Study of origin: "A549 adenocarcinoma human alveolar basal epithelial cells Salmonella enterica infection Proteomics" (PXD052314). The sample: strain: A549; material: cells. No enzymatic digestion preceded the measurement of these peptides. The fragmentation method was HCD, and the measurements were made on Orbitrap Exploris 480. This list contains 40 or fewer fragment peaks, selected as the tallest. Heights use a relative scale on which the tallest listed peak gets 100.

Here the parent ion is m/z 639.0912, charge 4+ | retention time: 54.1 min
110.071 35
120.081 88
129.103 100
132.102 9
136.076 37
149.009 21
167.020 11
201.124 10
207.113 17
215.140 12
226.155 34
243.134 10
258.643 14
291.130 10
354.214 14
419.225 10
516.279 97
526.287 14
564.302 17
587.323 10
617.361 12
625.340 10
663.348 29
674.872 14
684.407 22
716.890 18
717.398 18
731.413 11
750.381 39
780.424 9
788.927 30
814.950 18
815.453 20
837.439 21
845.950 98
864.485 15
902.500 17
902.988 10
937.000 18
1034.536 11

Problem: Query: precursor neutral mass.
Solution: 2552.336 Da, obtained as 4 × (m/z − 1.00728).

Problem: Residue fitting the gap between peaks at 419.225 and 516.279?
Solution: Subtraction gives 97.054, which matches the residue mass of proline (P) (97.053).

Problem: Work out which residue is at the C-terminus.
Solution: S, serine.

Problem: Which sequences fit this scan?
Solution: SVRIIDKNGIHDLDNISFPKQGS, probability 0.99

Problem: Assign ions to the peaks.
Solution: 291.13 (y3); 419.23 (y4); 516.28 (y5); 258.64 (y5++); 663.35 (y6); 750.38 (y7); 684.41 (b6); 617.36 (b11++); 674.87 (b12++); 731.41 (b13++); 788.93 (b14++); 526.29 (b14+++); 845.95 (b15++); 564.30 (b15+++); 902.50 (b16++); 837.44 (b15-NH3++); 937.00 (b17-H2O++); 201.12 (internal IS); 226.16 (internal PK); 354.21 (internal PKQ); 110.07 (H immonium); 120.08 (F immonium)